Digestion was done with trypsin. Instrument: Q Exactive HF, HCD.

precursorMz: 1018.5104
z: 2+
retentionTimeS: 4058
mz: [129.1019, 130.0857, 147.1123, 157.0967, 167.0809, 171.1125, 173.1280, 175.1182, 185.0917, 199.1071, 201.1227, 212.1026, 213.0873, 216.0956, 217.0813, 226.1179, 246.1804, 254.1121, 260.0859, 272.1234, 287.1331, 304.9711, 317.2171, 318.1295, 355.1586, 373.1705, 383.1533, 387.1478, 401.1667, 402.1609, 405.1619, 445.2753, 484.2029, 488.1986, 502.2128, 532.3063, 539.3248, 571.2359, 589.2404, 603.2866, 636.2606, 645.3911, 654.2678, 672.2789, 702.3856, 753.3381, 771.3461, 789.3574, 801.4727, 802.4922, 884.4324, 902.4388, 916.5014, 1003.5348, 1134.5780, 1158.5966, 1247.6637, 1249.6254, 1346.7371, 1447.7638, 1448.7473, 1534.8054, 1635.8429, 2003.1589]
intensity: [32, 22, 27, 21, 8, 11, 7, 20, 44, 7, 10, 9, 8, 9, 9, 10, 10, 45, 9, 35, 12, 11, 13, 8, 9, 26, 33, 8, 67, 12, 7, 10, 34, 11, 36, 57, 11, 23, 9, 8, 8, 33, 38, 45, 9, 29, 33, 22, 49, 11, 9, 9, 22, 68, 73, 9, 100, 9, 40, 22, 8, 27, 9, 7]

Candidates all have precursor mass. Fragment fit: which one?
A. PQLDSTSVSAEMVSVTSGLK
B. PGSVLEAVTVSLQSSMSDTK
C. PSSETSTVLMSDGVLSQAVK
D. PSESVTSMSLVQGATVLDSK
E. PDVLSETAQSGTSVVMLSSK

Answer: C, PSSETSTVLMSDGVLSQAVK. Matched fragment ions of the b and y series: 3 for A, 1 for B, 22 for C, 4 for D and 2 for E.

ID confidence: 99%
What each peak is: 147.1123 y1, 246.1804 y2, 317.2171 y3, 445.2753 y4, 532.3063 y5, 645.3911 y6, 801.4727 y8, 916.5014 y9, 1003.5348 y10, 1134.5780 y11, 1247.6637 y12, 1346.7371 y13, 1447.7638 y14, 1534.8054 y15, 1635.8429 y16, 185.0917 b2, 272.1234 b3, 401.1667 b4, 502.2128 b5, 589.2404 b6, 789.3574 b8, 902.4388 b9, 129.1019 y1-18, 130.0857 y1-17, 167.0809 b2-18, 254.1121 b3-18, 383.1533 b4-18, 484.2029 b5-18, 571.2359 b6-18, 672.2789 b7-18, 771.3461 b8-18, 884.4324 b9-18, 157.0967 a2, 373.1705 a4, 171.1125 internal AV, 173.1280 internal TV-28, 201.1227 internal TV, 216.0956 internal SQ, 217.0813 internal SE, 260.0859 internal SDG, 287.1331 internal SQA, 318.1295 internal SET, 405.1619 internal SSET